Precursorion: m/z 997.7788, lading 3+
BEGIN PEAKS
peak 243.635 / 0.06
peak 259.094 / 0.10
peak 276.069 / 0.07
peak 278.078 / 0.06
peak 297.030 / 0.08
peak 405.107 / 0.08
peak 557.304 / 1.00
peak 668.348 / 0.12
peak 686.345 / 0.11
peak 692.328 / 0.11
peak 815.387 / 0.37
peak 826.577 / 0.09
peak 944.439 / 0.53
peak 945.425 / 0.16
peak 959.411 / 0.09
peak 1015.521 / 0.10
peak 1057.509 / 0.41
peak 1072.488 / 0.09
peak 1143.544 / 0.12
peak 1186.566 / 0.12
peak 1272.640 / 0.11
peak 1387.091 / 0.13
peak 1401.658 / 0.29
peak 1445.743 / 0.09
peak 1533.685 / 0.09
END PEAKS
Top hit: VTEGTIREEQEEC[Carbamidomethyl]DEELEEEPGQGAK (strong, 90%)
Modifications: carbamidomethylation on C13 | Chemical formula: C120H191N33O54S | Bonds covered: 9 of 25 | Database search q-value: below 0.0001 | Protein match: Band 4.1-like protein 2 (Epb41l2, O70318) | Protein positions: 744-769 | Taxon: Mus musculus | Observed mass: 2990.315 Da
Peak labels:
BEGIN PEAKS
peak 243.635 / 0.06 = none
peak 259.094 / 0.10 = EE internal
peak 276.069 / 0.07 = none
peak 278.078 / 0.06 = none
peak 297.030 / 0.08 = none
peak 405.107 / 0.08 = EC[Carbamidomethyl]D internal
peak 557.304 / 1.00 = y6
peak 668.348 / 0.12 = y7-H2O
peak 686.345 / 0.11 = y7
peak 692.328 / 0.11 = b12-H2O 2+
peak 815.387 / 0.37 = y8
peak 826.577 / 0.09 = none
peak 944.439 / 0.53 = y9
peak 945.425 / 0.16 = none
peak 959.411 / 0.09 = none
peak 1015.521 / 0.10 = b9
peak 1057.509 / 0.41 = y10
peak 1072.488 / 0.09 = none
peak 1143.544 / 0.12 = b10
peak 1186.566 / 0.12 = y11
peak 1272.640 / 0.11 = none
peak 1387.091 / 0.13 = y24-H2O 2+
peak 1401.658 / 0.29 = b12
peak 1445.743 / 0.09 = none
peak 1533.685 / 0.09 = none
END PEAKS

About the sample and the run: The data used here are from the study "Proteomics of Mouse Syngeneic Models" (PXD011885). Sample species: Mus musculus. Conditions of this sample: strain: EL4; tumor type: T cell lymphoma; extract: membrane-enriched fraction. Peptides were generated by digestion with trypsin. Recorded with HCD fragmentation (instrument: Q Exactive).